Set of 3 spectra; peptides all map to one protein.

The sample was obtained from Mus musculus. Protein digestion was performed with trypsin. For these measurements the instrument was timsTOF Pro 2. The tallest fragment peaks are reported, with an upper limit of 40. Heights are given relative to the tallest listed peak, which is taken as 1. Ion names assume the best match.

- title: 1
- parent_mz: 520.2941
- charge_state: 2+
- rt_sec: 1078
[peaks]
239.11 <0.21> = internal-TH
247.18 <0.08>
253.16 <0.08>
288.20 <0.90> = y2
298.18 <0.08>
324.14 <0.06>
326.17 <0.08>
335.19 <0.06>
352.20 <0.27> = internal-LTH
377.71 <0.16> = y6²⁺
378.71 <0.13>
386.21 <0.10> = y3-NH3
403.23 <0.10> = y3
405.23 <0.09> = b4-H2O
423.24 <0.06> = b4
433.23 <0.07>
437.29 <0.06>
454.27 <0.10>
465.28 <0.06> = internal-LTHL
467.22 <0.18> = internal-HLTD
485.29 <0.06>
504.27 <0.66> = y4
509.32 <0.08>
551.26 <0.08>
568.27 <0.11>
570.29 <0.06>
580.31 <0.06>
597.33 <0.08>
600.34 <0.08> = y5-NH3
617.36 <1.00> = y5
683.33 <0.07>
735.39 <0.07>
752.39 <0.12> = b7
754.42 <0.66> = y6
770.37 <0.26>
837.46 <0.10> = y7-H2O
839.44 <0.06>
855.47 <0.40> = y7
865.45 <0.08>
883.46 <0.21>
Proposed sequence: ALTHLTDLR
Reliability: confident, 99%
Alternatives: none found

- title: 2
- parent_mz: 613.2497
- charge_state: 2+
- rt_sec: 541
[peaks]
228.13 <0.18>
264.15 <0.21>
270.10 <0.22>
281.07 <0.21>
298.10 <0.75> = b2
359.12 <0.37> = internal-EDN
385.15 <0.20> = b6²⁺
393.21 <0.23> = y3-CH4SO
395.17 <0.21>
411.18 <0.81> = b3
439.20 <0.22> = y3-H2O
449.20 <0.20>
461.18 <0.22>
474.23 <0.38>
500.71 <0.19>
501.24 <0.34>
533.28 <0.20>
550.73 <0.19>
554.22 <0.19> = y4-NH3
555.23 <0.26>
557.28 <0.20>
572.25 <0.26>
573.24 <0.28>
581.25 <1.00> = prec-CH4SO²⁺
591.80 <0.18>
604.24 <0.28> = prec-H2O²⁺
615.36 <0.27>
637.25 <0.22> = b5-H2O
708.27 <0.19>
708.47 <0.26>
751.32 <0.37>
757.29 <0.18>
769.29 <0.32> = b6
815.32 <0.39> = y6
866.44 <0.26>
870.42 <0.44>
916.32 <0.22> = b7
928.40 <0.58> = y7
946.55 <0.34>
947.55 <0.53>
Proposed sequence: C[Carbamidomethyl]HLEDNM[Oxidation]YK
Reliability: confident, 99%
Alternatives: none found

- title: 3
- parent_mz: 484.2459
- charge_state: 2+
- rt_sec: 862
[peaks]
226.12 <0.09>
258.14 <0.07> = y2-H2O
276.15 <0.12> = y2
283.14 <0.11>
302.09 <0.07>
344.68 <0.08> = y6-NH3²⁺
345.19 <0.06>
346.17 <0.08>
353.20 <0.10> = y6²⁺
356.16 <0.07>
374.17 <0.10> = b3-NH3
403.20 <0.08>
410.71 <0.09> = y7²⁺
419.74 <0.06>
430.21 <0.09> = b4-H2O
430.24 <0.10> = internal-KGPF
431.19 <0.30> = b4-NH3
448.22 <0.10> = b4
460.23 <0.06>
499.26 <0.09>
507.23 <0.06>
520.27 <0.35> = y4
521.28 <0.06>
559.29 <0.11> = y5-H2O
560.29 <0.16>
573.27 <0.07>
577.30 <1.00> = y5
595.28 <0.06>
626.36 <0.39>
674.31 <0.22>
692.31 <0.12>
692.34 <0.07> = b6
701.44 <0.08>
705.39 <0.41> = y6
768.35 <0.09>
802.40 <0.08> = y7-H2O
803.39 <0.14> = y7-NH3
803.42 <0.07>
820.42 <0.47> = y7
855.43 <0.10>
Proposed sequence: FDKGPFEK
Reliability: confident, 99%
Alternatives: none found

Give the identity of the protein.
Integrin beta-2 (Itgb2, P11835).

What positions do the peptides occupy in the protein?
CHLEDNMYK (287-295), FDKGPFEK (636-643), ALTHLTDLR (727-735).

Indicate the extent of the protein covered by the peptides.
The coverage comes to 26 of 771 residues, or 3%.